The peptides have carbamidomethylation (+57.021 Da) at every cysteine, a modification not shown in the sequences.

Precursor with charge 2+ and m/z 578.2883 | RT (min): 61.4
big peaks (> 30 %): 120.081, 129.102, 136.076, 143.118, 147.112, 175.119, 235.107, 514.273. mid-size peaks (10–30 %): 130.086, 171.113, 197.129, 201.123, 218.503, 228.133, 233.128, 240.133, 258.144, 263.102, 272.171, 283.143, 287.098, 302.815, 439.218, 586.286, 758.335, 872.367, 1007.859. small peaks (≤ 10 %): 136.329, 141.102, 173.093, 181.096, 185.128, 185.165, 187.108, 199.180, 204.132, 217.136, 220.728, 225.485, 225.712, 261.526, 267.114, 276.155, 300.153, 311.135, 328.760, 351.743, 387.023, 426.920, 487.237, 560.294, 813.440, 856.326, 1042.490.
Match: LGINGDFYEK - 99%
PTMs: none; Formula: C53H78N12O17; Precursor error: +1.1 ppm; Intensity explained: 51%; Bond coverage: 7 of 9; From protein: Lon protease (lon, B4EU55); Location: 652-661; Taxon: Proteus mirabilis; Neutral mass: 1154.562 Da; Residues whose order the peaks leave open: I3-N4, G5-D6
Interpreted peaks: imm. F 120.081 | y1-H2O 129.102 | y1-NH3 130.086 | imm. Y 136.076 | a2 143.118 | y1 147.112 | b2 171.113 | internal IN 228.133 | internal DF-CO 235.107 | y2-H2O 258.144 | internal DF 263.102 | y2 276.155 | internal NGD 287.098 | y3 439.218 | y4 586.286 | y6 758.335 | y9 1042.490

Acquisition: Species listed for the study: Candida albicans and Proteus mirabilis HI4320. Enzyme used for proteolysis: trypsin. What were the spectra measured on? Q Exactive HF.